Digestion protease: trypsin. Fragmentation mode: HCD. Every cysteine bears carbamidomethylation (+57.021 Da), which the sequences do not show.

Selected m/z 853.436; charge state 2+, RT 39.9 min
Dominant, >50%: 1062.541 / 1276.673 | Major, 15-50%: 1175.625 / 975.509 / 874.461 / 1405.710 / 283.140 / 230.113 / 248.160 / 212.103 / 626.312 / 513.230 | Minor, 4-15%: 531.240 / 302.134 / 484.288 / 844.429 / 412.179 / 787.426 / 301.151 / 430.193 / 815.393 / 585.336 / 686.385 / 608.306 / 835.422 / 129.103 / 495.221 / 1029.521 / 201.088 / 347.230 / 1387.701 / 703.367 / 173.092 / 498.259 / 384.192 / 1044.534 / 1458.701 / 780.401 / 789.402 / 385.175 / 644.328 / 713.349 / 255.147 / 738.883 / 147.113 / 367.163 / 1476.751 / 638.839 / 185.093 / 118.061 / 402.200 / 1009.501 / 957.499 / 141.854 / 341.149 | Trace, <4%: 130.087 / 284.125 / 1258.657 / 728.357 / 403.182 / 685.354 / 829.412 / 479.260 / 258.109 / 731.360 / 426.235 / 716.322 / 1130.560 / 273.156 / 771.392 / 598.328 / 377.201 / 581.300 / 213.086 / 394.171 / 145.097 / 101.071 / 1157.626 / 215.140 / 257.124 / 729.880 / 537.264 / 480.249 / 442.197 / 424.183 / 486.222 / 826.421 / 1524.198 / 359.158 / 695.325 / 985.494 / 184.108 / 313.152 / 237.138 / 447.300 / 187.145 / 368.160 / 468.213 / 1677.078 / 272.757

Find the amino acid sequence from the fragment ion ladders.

The precursor is at m/z 853.436, its charge is 2+, and its neutral mass is 1704.857 Da.

y series read C-terminus first; origin at water plus a proton (19.018):
y1 147.113: +128.095 = K
y2 248.160: +101.047 = T
y3 347.230: +99.070 = V
y4 484.288: +137.058 = H
y5 585.336: +101.048 = T
y6 686.385: +101.049 = T
y7 787.426: +101.041 = T
y8 874.461: +87.035 = S
y9 975.509: +101.048 = T
y10 1062.541: +87.032 = S
y11 1175.625: +113.084 = L/I
y12 1276.673: +101.048 = T
y13 1405.710: +129.037 = E
y14 1476.751: +71.041 = A
From the end of the y ladder to the whole peptide (MH+): 229.11 = possibly Q + T

For the b series, read from the N-terminus and start from a proton (1.007):
b? 230.113: +229.106 = possibly Q + T
b? 301.151: +71.038 = A
b? 430.193: +129.042 = E
b? 531.240: +101.047 = T
b? 644.328: +113.088 = L/I
b? 731.360: +87.032 = S
b? 1458.701: +727.341 = a gap, left open
Remainder from the last b ion to MH+ minus water: 229.15 = possibly K + T

What the steps support is <229.106>AETLSTSTTTHVTK; they leave the rest open. I and L are not distinguished.

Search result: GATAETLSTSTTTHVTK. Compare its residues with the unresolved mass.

229.106: GAT, 229.106 by calculation
Its calculated mass is 1704.853 Da, and the precursor gives 1704.857.

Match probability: 99%
Peak annotations: a2 (101.07); y1-H2O (129.10); y1-NH3 (130.09); int AT-CO (145.10); y1 (147.11); int AT (173.09); int TL-CO (187.15); int AE (201.09); b3-H2O (212.10); int TL (215.14); b3 (230.11); y2 (248.16); a4 (273.16); b4-H2O (283.14); int TAE-H2O (284.13); b4 (301.15); int TAE (302.13); y3 (347.23); a5 (402.20); int TAET (403.18); b5-H2O (412.18); b5 (430.19); y9-H2O++ (479.26); y4 (484.29); b6-H2O (513.23); b6 (531.24); y5 (585.34); b7-H2O (626.31); y12++ (638.84); b7 (644.33); y6 (686.39); y13++ (703.37); b8-H2O (713.35); y14-H2O++ (729.88); b8 (731.36); y14++ (738.88); y15-H2O++ (780.40); y7 (787.43); y15++ (789.40); p-H2O++ (844.43); y8 (874.46); y9-H2O (957.50); y9 (975.51); y10-H2O (1044.53); y10 (1062.54); y11-H2O (1157.63); y11 (1175.63); y12-H2O (1258.66); y12 (1276.67); y13-H2O (1387.70); y13 (1405.71); b15 (1458.70); y14 (1476.75)